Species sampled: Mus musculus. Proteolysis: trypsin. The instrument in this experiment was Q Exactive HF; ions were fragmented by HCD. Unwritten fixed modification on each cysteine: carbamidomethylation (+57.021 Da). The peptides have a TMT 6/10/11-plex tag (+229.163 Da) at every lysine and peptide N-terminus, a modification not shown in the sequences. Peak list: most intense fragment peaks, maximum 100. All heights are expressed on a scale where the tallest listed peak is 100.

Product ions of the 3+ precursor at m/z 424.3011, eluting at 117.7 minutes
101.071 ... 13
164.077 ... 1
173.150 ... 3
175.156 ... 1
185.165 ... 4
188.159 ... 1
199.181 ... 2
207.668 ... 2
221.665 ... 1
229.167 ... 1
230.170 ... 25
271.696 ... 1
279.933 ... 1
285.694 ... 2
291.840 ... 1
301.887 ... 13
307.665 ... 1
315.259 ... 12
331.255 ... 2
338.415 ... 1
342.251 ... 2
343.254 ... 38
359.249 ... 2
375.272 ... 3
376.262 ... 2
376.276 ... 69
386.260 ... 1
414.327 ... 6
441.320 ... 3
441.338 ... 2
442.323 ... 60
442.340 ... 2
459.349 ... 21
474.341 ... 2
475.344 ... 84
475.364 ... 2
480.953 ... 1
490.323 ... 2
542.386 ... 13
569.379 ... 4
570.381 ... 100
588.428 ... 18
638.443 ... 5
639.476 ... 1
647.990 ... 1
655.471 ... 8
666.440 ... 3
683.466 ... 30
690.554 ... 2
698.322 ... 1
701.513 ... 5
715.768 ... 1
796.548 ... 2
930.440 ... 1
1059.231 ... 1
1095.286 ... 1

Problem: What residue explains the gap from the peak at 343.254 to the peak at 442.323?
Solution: The gap amounts to 99.069; the matching residue is valine (V) at residue mass 99.068.

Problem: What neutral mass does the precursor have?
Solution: The calculation (m/z − 1.00728) × 3 returns 1269.881 Da.

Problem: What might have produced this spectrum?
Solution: LVQLLVK
Probability correct: 0.99

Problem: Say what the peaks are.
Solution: 376.276 y1 | 475.344 y2 | 588.428 y3 | 701.513 y4 | 343.254 b1 | 442.323 b2 | 570.381 b3 | 683.466 b4 | 796.548 b5 | 359.249 y1-NH3 | 666.440 b4-NH3 | 315.259 a1 | 414.327 a2 | 542.386 a3 | 655.471 a4 | 101.071 immonium Q | 230.170 tag ion

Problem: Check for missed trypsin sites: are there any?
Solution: Missed cleavages: none.